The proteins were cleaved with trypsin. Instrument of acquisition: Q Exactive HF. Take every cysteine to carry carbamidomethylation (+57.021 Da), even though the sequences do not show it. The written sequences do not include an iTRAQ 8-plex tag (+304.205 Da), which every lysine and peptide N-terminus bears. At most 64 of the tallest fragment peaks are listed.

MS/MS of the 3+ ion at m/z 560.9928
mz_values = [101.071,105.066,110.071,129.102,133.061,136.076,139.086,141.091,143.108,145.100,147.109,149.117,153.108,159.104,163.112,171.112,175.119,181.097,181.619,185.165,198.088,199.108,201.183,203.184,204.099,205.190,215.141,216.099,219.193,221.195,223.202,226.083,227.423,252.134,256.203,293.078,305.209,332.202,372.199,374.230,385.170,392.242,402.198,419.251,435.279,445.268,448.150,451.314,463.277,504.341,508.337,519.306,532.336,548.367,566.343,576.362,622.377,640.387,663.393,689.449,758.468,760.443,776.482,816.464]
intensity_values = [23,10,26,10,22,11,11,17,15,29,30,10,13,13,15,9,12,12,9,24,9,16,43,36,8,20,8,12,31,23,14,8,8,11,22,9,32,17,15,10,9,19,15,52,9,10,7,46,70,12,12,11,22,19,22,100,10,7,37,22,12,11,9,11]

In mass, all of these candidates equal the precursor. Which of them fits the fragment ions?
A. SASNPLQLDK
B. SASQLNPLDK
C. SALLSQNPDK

The answer is C, SALLSQNPDK. Matched ions (b and y): 4 for A, 5 for B and 9 for C.

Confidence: almost certain, 99%
Assignments: {"b3": 576.362, "b2": 463.277, "y1": 451.314, "y3": 663.393, "tag ion": 305.209, "Q immonium": 101.071, "b4": 689.449, "y2": 566.343, "b1": 392.242, "a3": 548.367, "y3++": 332.202, "b5-H2O": 758.468, "b2-H2O": 445.268, "a2": 435.279, "b5": 776.482}